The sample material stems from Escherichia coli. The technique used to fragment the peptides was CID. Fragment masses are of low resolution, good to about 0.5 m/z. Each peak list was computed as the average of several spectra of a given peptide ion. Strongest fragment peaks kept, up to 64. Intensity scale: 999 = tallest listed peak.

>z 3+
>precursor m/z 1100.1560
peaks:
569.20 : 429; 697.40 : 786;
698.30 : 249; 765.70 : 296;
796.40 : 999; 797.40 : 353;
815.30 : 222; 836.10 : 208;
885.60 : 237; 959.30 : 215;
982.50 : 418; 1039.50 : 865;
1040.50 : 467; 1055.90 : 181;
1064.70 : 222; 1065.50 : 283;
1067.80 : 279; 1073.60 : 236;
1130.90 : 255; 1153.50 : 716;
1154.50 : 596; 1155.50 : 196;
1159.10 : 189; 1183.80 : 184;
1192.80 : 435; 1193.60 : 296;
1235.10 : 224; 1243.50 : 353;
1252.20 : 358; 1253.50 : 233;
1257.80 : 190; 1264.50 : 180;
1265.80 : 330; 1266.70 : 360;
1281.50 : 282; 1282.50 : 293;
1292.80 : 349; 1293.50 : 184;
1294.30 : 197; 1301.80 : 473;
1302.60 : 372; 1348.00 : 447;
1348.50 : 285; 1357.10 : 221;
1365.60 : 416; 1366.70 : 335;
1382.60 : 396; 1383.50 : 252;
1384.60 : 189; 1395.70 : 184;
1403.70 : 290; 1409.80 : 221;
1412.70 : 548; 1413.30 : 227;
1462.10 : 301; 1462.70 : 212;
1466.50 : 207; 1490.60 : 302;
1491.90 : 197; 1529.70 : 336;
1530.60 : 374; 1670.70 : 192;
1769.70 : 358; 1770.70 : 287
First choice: NDM[Oxidation]VEYFGEHLDGFVFTQNGWVQSYGSR
Probability correct: 0.99
PTMs: oxidation on M3; Monoisotopic mass: 3297.4462 Da; Share of listed intensity explained: 62%; Bonds covered: 15 of 27; Species: Escherichia coli; Order taken from the database: N1-M3, V4-E5, Y6-F7, G8-D12, G13-F14, S24-Y25, G26-R28
Peak identities: y5 at 569.20; y6 at 697.40; y7 at 796.40; y8 at 982.50; y9 at 1039.50; y10 at 1153.50; y11 at 1281.50; y12 at 1382.60; y13 at 1529.70; y14²⁺ at 815.30; y21²⁺ at 1192.80; y23²⁺ at 1348.00; y25²⁺ at 1462.10; b12 at 1466.50; b14 at 1670.70; b14²⁺ at 836.10; b15 at 1769.70; b15²⁺ at 885.60; b16²⁺ at 959.30; b18²⁺ at 1073.60; b19²⁺ at 1130.90; b20²⁺ at 1159.10; b21²⁺ at 1252.20; b22²⁺ at 1301.80; b23²⁺ at 1365.60; b25²⁺ at 1490.60; y11-NH3 at 1264.50; y6+i at 698.30; y7+i at 797.40; y9+i at 1040.50; y10+i at 1154.50; y12+i at 1383.50; y13+i at 1530.60; b15+i at 1770.70